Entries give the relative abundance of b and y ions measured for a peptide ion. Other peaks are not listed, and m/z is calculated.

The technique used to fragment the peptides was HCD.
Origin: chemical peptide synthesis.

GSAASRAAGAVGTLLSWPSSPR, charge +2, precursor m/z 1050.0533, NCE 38
(175.119 39%) (y1),
(216.098 19%) (b3),
(272.172 68%) (y2),
(287.135 19%) (b4),
(359.204 15%) (y3),
(529.273 14%) (b13++),
(530.268 56%) (b6),
(543.289 100%) (y5),
(585.815 11%) (b14++),
(642.357 11%) (b15++),
(729.368 46%) (y6),
(800.401 26%) (b10),
(816.400 37%) (y7),
(899.469 20%) (b11),
(929.484 22%) (y8),
(956.491 14%) (b12),
(978.026 12%) (y20++),
(1042.568 24%) (y9),
(1057.538 32%) (b13),
(1143.616 18%) (y10),
(1170.623 28%) (b14),
(1200.637 66%) (y11),
(1283.707 20%) (b15),
(1299.706 36%) (y12),
(1370.739 64%) (y13),
(1427.764 71%) (y14),
(1498.801 47%) (y15),
(1556.818 32%) (b17),
(1569.838 67%) (y16)

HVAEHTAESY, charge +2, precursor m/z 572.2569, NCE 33
(182.081 43%) (y1),
(237.135 58%) (b2),
(269.113 46%) (y2),
(287.640 31%) (b5++),
(308.172 5%) (b3),
(338.164 69%) (b6++),
(373.683 44%) (b7++),
(398.156 3%) (y3),
(437.214 27%) (b4),
(438.204 100%) (b8++),
(481.720 40%) (b9++),
(570.241 2%) (y5),
(574.273 29%) (b5),
(675.321 14%) (b6),
(707.299 10%) (y6),
(746.358 15%) (b7),
(836.342 2%) (y7),
(875.401 17%) (b8),
(907.379 23%) (y8),
(962.433 5%) (b9),
(1006.448 11%) (y9)

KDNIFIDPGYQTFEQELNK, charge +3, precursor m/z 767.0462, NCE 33
(147.113 17%) (y1),
(244.129 25%) (b2),
(261.156 62%) (y2),
(358.172 8%) (b3),
(374.240 34%) (y3),
(454.230 21%) (y7++),
(471.256 38%) (b4),
(472.248 11%) (b8++),
(503.282 28%) (y4),
(568.783 3%) (y9++),
(618.325 32%) (b5),
(631.341 28%) (y5),
(696.843 4%) (b12++),
(727.352 21%) (y12++),
(731.409 51%) (b6),
(760.384 63%) (y6),
(846.436 100%) (b7),
(907.452 68%) (y7),
(1000.510 87%) (b9),
(1008.500 80%) (y8),
(1136.558 27%) (y9),
(1163.573 27%) (b10),
(1291.632 6%) (b11),
(1299.622 4%) (y10),
(1356.643 4%) (y11)

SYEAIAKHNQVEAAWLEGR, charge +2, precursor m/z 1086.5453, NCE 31
(175.119 12%) (y1),
(232.140 39%) (y2),
(251.103 25%) (b2),
(361.183 16%) (y3),
(380.145 40%) (b3),
(451.182 100%) (b4),
(474.267 18%) (y4),
(564.266 26%) (b5),
(635.304 14%) (b6),
(660.346 25%) (y5),
(705.350 25%) (y12++),
(731.383 12%) (y6),
(769.397 49%) (y13++),
(802.421 28%) (y7),
(804.916 56%) (y14++),
(861.458 19%) (y15++),
(896.976 37%) (y16++),
(931.463 25%) (y8),
(1014.500 7%) (b9),
(1030.532 26%) (y9),
(1142.559 12%) (b10),
(1158.590 21%) (y10),
(1241.627 5%) (b11),
(1272.633 67%) (y11),
(1409.692 100%) (y12),
(1512.744 7%) (b14),
(1537.787 21%) (y13),
(1608.824 18%) (y14)

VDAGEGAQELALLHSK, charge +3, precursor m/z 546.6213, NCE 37
(147.113 7%) (y1),
(215.103 83%) (b2),
(234.145 38%) (y2),
(286.140 8%) (b3),
(299.190 1%) (y5++),
(334.708 2%) (y6++),
(343.161 3%) (b4),
(371.204 100%) (y3),
(391.250 2%) (y7++),
(472.204 4%) (b5),
(484.288 50%) (y4),
(519.801 2%) (y9++),
(529.225 6%) (b6),
(555.319 4%) (y10++),
(583.830 5%) (y11++),
(597.372 39%) (y5),
(600.262 6%) (b7),
(648.351 2%) (y12++),
(668.409 65%) (y6),
(676.862 3%) (y13++),
(712.381 2%) (y14++),
(728.321 4%) (b8),
(781.493 35%) (y7),
(857.364 5%) (b9),
(910.536 30%) (y8),
(1038.594 13%) (y9),
(1109.631 5%) (y10),
(1166.653 13%) (y11),
(1352.717 2%) (y13)

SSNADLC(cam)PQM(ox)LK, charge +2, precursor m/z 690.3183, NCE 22
(147.113 9%) (y1),
(175.071 5%) (b2),
(260.197 10%) (y2),
(289.114 11%) (b3),
(360.151 26%) (b4),
(407.232 8%) (y3),
(475.178 23%) (b5),
(588.262 28%) (b6),
(603.286 20%) (y10++),
(632.344 100%) (y5),
(646.802 5%) (y11++),
(748.293 28%) (b7),
(792.374 78%) (y6),
(905.458 35%) (y7),
(973.404 2%) (b9),
(1020.485 58%) (y8),
(1091.522 17%) (y9),
(1120.440 3%) (b10),
(1205.565 4%) (y10),
(1233.524 3%) (b11)

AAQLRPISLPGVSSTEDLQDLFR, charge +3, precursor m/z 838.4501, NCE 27
(175.119 15%) (y1),
(322.187 19%) (y2),
(435.271 12%) (y3),
(475.793 8%) (b9++),
(540.325 8%) (b5),
(550.298 17%) (y4),
(552.830 15%) (b11++),
(568.783 2%) (y9++),
(602.364 19%) (b12++),
(645.880 13%) (b13++),
(655.815 2%) (y11++),
(678.357 23%) (y5),
(750.462 8%) (b7),
(782.386 54%) (y14++),
(791.441 13%) (y6),
(837.494 15%) (b8),
(838.928 54%) (y15++),
(906.468 35%) (y7),
(918.497 2%) (b18++),
(950.578 100%) (b9),
(1035.510 33%) (y8),
(1104.652 25%) (b11),
(1136.558 40%) (y9),
(1203.721 21%) (b12),
(1223.590 25%) (y10),
(1290.753 10%) (b13),
(1310.622 42%) (y11),
(1466.712 4%) (y13),
(1563.765 4%) (y14)